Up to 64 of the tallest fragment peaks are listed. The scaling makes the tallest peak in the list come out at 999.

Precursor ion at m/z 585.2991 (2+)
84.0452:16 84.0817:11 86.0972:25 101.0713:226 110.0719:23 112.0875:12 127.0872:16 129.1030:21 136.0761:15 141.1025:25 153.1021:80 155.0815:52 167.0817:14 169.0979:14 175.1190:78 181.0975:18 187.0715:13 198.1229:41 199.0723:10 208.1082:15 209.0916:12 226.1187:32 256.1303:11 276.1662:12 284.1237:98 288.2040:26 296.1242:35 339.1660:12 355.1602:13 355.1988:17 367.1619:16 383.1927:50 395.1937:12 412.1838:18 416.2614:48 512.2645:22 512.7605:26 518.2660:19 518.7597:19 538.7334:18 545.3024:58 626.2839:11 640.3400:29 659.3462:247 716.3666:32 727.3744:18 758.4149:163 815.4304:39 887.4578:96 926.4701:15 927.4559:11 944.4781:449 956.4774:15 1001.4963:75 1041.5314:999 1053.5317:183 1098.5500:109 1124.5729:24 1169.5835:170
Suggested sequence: (+57.02)-APGEVNEQLR (55%)
Observed mass: 1168.584 Da
Ions assigned: immonium E-18 at 84.0452; immonium L/I at 86.0972; a_1 at 101.0713; immonium R-17 at 112.0875; int. PG-28 at 127.0872; int. PG at 155.0815; y_1 at 175.1190; int. GE at 187.0715; a_2 at 198.1229; b_2-18 at 208.1082; b_2 at 226.1187; int. PGE at 284.1237; y_2 at 288.2040; int. PGEV at 383.1927; b_4 at 412.1838; y_3 at 416.2614; y_9-18(2+) at 512.2645; y_9-17(2+) at 512.7605; y_4 at 545.3024; y_5 at 659.3462; y_6 at 758.4149; y_7 at 887.4578; y_8-18 at 926.4701; y_8-17 at 927.4559; y_8 at 944.4781; y_9 at 1041.5314; p at 1169.5835

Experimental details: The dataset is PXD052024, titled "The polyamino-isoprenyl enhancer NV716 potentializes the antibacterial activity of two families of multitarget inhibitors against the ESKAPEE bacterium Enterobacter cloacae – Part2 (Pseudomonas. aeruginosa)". The sample is from Pseudomonas aeruginosa BWHPSA046. Experimental condition: strain: PAO1; material: total cell lysate; extract: streptavidin enrichment of desthiobiotin-clicked proteins. The proteins underwent trypsin digestion. Acquisition instrument: Q Exactive Plus. Fragment peaks have been charge-reduced to 1+ wherever their charge could be determined.